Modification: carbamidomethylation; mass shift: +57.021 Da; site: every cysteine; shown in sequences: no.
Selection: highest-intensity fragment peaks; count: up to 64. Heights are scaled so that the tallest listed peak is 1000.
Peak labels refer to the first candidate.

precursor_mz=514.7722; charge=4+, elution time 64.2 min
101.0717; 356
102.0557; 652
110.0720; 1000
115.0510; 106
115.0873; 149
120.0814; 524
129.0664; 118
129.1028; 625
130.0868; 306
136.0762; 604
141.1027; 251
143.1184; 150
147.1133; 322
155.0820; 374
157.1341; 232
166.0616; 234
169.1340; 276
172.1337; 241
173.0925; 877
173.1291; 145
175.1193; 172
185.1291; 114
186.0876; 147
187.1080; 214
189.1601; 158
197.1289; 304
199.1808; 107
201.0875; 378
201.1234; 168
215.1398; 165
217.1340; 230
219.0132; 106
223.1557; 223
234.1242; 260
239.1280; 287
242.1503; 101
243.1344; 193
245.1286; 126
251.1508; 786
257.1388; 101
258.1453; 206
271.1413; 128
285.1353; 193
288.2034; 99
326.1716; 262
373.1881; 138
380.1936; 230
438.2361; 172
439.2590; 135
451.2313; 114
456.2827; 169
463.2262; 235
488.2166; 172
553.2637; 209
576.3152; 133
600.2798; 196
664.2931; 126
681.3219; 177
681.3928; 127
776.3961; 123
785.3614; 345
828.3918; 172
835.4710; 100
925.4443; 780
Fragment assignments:
147.11  y(1)
438.24  y(3)
553.26  y(4)
681.32  y(5)
828.39  y(6)
925.44  y(7)
463.23  y(7)²⁺
201.09  b(2)
451.23  b(4)
776.40  b(7)
129.10  y(1)-H2O
130.09  y(1)-NH3
258.15  y(2)-NH3
664.29  y(5)-NH3
173.09  a(2)
326.17  internal-PVE
373.19  internal-PFQ
380.19  internal-ELH
439.26  internal-PVEL
488.22  internal-PFQD
681.39  internal-PVELK[GG]
101.07  Q immonium
102.06  E immonium
110.07  H immonium
120.08  F immonium
136.08  Y immonium
Top hit: AELHPVELK[GG]PFQDYQK [strong]
Modified residues: a diglycine remnant of ubiquitin on K9 | Molecular formula: C94H142N24O28 | Mass error: +8.3 ppm | Explained intensity: 54% | Bonds covered: 9 of 15 | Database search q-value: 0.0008 | From protein: Protein PRRC2A (PRRC2A, P48634) | Position in protein: 2048-2063 | Organism: Homo sapiens | Residues the ladder does not order: A1-E2, L3-H4, P5-E7, L8-K9, Y14-Q15

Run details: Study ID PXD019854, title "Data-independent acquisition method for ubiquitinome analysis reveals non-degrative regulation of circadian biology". The sample derives from Homo sapiens. The proteins were cleaved with trypsin. The instrument was Q Exactive, and the fragmentation method was HCD.